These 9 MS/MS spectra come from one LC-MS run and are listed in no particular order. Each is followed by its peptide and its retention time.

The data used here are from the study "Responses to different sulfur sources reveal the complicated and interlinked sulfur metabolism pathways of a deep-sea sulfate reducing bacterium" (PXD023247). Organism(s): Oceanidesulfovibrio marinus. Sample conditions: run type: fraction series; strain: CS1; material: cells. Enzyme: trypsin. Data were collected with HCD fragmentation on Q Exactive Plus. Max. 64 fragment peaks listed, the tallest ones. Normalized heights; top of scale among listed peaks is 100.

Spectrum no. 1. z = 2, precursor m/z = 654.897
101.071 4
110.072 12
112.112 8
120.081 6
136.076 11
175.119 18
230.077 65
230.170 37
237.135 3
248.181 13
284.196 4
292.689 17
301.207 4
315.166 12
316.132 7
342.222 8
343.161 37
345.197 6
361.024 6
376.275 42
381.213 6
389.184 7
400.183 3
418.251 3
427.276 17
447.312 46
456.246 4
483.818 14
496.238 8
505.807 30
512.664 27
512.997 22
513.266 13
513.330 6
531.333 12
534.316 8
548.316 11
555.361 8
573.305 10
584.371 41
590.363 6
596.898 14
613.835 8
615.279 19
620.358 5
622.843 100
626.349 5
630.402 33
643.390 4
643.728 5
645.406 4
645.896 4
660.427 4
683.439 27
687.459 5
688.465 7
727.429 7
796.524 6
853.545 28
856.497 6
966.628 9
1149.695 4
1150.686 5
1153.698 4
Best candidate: DNIIGIVHAK(+229.16)
Probability correct: 0.99
Identified fragments:
- 110.07: Imm-H
- 230.08: b2
- 230.17: intact tag
- 237.14: VH internal
- 284.20: IIG internal
- 315.17: a3
- 343.16: b3
- 376.28: y1
- 427.28: y6++
- 447.31: y2
- 456.25: b4
- 483.82: y7++
- 496.24: b5-NH3
- 513.27: b5
- 584.37: y3
- 626.35: b6
- 683.44: y4
- 796.52: y5
- 853.55: y6
- 966.63: y7
RT (min): 31.2

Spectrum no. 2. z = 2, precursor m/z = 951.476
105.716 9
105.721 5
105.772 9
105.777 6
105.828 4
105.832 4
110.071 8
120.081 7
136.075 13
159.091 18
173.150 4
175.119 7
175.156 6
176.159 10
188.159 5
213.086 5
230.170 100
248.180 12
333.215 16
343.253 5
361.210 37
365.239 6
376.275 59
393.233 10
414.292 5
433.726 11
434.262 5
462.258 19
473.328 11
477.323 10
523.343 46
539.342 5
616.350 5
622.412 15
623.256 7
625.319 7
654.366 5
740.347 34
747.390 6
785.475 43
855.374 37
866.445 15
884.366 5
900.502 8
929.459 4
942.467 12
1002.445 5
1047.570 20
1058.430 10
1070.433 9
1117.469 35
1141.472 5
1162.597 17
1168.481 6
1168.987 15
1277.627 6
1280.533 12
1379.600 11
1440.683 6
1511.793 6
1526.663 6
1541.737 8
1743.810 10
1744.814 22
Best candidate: (+229.16)-MTYDDFDYVFK(+229.16)
Probability correct: 0.99
Identified fragments:
- 120.08: Imm-F
- 136.08: Imm-Y
- 230.17: intact tag
- 333.22: a1
- 361.21: b1
- 376.28: y1
- 434.26: a2
- 462.26: b2
- 523.34: y2
- 622.41: y3
- 625.32: b3
- 740.35: b4
- 785.48: y4
- 855.37: b5
- 900.50: y5
- 942.47: precursor-H2O++
- 1002.45: b6
- 1047.57: y6
- 1117.47: b7
- 1162.60: y7
- 1277.63: y8
- 1280.53: b8
- 1379.60: b9
- 1440.68: y9
- 1526.66: b10
- 1541.74: y10
RT (min): 51.2

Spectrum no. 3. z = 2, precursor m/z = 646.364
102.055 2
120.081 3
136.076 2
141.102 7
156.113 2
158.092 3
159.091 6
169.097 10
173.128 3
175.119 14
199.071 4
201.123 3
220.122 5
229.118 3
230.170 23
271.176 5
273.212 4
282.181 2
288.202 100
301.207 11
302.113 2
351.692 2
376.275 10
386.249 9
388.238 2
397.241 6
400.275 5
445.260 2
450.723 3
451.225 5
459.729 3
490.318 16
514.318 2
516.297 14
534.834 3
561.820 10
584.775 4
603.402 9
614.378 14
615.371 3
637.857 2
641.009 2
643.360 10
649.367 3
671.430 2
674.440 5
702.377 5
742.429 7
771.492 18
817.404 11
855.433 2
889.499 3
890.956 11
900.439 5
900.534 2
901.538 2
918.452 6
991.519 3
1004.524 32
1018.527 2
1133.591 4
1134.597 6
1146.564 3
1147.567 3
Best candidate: (+229.16)-AVNEVFDLR
Probability correct: 0.99
Identified fragments:
- 102.06: Imm-E
- 120.08: Imm-F
- 158.09: y1-NH3
- 175.12: y1
- 201.12: EV-CO internal
- 229.12: EV internal
- 230.17: intact tag
- 271.18: y2-NH3
- 273.21: a1
- 288.20: y2
- 301.21: b1
- 400.28: b2
- 514.32: b3
- 643.36: b4
- 649.37: y5
- 742.43: b5
- 889.50: b6
- 991.52: y8
- 1004.52: b7
RT (min): 39.0

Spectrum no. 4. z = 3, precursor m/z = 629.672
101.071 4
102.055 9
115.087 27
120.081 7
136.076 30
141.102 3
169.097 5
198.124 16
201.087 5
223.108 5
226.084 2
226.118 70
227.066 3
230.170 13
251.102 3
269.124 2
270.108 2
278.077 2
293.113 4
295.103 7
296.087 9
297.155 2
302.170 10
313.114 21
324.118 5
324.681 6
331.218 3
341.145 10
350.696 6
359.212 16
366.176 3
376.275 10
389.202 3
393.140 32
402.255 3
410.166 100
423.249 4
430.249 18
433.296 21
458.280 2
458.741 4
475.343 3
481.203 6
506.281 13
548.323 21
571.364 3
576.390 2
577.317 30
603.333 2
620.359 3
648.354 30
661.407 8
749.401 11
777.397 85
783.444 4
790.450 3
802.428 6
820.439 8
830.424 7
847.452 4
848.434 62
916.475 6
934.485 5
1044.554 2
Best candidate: (+229.16)-EFPPFSYEIDGK(+229.16)
Probability correct: 0.99
Identified fragments:
- 102.06: Imm-E
- 120.08: Imm-F
- 136.08: Imm-Y
- 230.17: intact tag
- 331.22: a1
- 359.21: b1
- 376.28: y1
- 433.30: y2
- 506.28: b2
- 548.32: y3
- 603.33: b3
- 661.41: y4
- 790.45: y5
- 847.45: b5
- 916.48: b6-H2O
- 934.49: b6
RT (min): 49.2

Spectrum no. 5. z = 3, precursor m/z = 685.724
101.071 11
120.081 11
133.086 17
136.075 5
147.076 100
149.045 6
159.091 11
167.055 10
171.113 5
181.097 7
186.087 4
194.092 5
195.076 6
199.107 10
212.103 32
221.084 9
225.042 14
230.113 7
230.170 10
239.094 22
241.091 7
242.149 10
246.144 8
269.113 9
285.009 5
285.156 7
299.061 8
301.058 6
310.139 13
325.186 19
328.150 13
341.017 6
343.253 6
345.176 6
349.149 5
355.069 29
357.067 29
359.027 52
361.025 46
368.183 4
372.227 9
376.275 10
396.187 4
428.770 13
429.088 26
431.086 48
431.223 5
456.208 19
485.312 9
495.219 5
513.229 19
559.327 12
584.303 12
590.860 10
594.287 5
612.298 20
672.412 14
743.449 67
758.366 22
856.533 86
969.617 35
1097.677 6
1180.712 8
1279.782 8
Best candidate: (+229.16)-LTDLALIQTVPTEQGVQ
Probability correct: 0.99
Identified fragments:
- 101.07: Imm-Q
- 147.08: y1
- 230.17: intact tag
- 246.14: y2
- 285.16: y3-H2O
- 310.14: PTE-H2O internal
- 328.15: PTE internal
- 343.25: b1
- 431.22: y4
- 456.21: PTEQ internal
- 513.23: PTEQG internal
- 559.33: b3
- 612.30: PTEQGV internal
- 672.41: b4
- 743.45: b5
- 758.37: y7
- 856.53: b6
- 969.62: b7
- 1097.68: b8
- 1180.71: b9-H2O
- 1279.78: b10-H2O
RT (min): 55.4

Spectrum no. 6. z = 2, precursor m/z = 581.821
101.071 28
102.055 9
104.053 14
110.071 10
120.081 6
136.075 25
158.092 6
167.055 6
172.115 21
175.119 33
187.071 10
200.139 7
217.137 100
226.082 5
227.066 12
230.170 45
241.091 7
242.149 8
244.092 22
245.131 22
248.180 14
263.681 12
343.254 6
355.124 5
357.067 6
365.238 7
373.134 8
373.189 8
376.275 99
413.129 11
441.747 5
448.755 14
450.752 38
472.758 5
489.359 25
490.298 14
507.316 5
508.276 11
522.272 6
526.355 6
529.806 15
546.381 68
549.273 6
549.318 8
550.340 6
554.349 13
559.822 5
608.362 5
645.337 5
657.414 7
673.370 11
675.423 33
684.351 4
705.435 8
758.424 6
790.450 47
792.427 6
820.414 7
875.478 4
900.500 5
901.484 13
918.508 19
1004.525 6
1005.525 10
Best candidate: MIQDEGLK(+229.16)
Probability correct: 0.99
Identified fragments:
- 101.07: Imm-Q
- 102.06: Imm-E
- 104.05: Imm-M
- 187.07: EG internal
- 217.14: a2
- 230.17: intact tag
- 242.15: IQ internal
- 244.09: QD internal
- 245.13: b2
- 355.12: QDE-H2O internal
- 373.13: QDE internal
- 373.19: b3
- 376.28: y1
- 450.75: y6-H2O++
- 489.36: y2
- 546.38: y3
- 657.41: y4-H2O
- 675.42: y4
- 790.45: y5
- 900.50: y6-H2O
- 901.48: y6-NH3
- 918.51: y6
RT (min): 20.4

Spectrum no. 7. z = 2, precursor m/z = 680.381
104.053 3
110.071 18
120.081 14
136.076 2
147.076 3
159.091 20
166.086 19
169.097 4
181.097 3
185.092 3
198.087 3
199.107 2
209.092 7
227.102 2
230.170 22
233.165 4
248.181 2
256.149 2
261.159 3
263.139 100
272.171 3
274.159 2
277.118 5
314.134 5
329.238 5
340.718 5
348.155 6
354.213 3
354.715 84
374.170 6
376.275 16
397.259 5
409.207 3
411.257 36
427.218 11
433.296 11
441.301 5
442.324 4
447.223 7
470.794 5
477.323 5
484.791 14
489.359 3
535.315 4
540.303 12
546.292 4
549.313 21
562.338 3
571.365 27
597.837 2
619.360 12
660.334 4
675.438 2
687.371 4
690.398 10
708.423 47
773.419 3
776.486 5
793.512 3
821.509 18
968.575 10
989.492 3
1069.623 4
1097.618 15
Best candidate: (+229.16)-VLEHIFEPF
Probability correct: 0.99
Identified fragments:
- 110.07: Imm-H
- 120.08: Imm-F
- 166.09: y1
- 199.11: EP-CO internal
- 209.09: EP-H2O internal
- 227.10: EP internal
- 230.17: intact tag
- 233.17: IF-CO internal
- 261.16: IF internal
- 263.14: y2
- 277.12: FE internal
- 329.24: b1
- 354.72: b4++
- 374.17: y3-H2O
- 411.26: b5++
- 442.32: b2
- 484.79: b6++
- 540.30: b7-H2O++
- 549.31: b7++
- 571.37: b3
- 597.84: b8++
- 708.42: b4
- 793.51: a5
- 821.51: b5
- 968.58: b6
- 1069.62: a7
- 1097.62: b7
RT (min): 55.5

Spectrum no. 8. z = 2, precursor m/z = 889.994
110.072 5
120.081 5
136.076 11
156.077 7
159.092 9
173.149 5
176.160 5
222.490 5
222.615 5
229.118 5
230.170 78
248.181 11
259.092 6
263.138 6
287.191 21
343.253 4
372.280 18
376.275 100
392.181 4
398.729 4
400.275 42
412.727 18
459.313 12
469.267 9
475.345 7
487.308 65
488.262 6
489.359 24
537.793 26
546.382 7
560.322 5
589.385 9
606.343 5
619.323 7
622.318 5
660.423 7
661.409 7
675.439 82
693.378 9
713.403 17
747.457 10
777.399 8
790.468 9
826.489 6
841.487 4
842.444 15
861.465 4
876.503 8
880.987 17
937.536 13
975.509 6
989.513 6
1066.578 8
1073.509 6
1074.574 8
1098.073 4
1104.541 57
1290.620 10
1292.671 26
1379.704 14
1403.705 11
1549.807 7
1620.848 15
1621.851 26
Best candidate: (+229.16)-GLSPEEFDWLK(+229.16)
Probability correct: 0.99
Identified fragments:
- 120.08: Imm-F
- 159.09: Imm-W
- 230.17: intact tag
- 259.09: EE internal
- 287.19: b1
- 372.28: a2
- 376.28: y1
- 400.28: b2
- 459.31: a3
- 469.27: y5++
- 487.31: b3
- 489.36: y2
- 675.44: y3
- 713.40: b5
- 790.47: y4
- 842.44: b6
- 880.99: precursor-H2O++
- 937.54: y5
- 989.51: b7
- 1066.58: y6
- 1104.54: b8
- 1290.62: b9
- 1292.67: y8
- 1379.70: y9
- 1403.71: b10
RT (min): 53.5

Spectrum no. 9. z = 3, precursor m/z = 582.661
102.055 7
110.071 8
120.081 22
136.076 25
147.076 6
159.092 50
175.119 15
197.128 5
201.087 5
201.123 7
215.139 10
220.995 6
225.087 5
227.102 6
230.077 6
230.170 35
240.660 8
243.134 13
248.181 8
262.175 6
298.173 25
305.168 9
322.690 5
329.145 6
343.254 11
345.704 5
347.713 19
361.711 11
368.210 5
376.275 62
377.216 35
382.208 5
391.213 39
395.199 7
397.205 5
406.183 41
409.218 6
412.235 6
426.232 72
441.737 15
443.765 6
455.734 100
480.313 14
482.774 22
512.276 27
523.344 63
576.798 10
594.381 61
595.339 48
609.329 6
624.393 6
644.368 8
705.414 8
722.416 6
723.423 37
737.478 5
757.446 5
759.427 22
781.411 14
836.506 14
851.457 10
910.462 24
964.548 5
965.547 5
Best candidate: (+229.16)-IHDWELEAFK(+229.16)
Probability correct: 0.99
Identified fragments:
- 102.06: Imm-E
- 110.07: Imm-H
- 120.08: Imm-F
- 159.09: Imm-W
- 201.09: EA internal
- 215.14: EL-CO internal
- 230.17: intact tag
- 240.66: b2++
- 243.13: EL internal
- 262.18: y2++
- 298.17: b3++
- 343.25: b1
- 376.28: y1
- 382.21: b4-H2O++
- 391.21: b4++
- 455.73: b5++
- 480.31: b2
- 512.28: b6++
- 523.34: y2
- 576.80: b7++
- 594.38: y3
- 595.34: b3
- 705.41: y4-H2O
- 723.42: y4
- 781.41: b4
- 836.51: y5
- 910.46: b5
- 965.55: y6
RT (min): 43.4